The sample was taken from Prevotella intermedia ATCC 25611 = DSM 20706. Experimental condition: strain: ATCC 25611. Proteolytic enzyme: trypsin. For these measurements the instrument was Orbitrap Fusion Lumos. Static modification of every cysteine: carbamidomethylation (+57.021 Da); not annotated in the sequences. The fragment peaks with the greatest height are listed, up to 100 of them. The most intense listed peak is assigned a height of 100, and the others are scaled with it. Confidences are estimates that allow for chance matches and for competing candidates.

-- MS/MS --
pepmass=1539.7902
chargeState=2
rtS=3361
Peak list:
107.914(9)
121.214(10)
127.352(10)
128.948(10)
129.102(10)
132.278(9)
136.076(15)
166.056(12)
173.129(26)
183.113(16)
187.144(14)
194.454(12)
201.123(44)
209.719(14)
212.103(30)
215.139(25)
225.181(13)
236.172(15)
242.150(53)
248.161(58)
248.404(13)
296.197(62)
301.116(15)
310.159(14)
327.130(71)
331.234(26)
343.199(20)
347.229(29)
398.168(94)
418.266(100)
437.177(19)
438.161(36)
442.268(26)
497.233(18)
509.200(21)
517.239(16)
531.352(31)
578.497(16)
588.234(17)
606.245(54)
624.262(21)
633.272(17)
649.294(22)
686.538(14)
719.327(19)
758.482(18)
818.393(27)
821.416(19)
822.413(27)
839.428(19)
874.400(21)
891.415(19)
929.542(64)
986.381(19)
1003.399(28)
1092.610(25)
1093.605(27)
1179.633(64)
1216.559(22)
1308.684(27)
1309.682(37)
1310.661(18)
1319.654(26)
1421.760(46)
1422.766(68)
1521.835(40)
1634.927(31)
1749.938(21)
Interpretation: VTIQPNDAPETYDLVLESYGENLVAVTK
Certainty: 90%
Residues whose order the peaks leave open: V1-T2, I3-Q4, P5-A8, P9-Y12, E17-S18, Y19-V24, T27-K28
Fragment annotation:
ion	m/z
y4	418.266
PNDA internal	398.168
PND internal	327.130
y13	1422.766
b3-H2O	296.197
y2	248.161
PETYD internal	606.245
b2	201.123
y14	1521.835
y12	1309.682
y15	1634.927
y3	347.229
y10	1093.605
b8-NH3	822.413
a2	173.129
b4	442.268
PNDAPE internal	624.262
y16	1749.938
TIQ internal	343.199
b8	839.428
b8-H2O	821.416
PETYDL internal	719.327
y24-NH3²⁺	1310.661
b2-H2O	183.113
NDA internal	301.116
imm(Y)	136.076
y1-H2O	129.102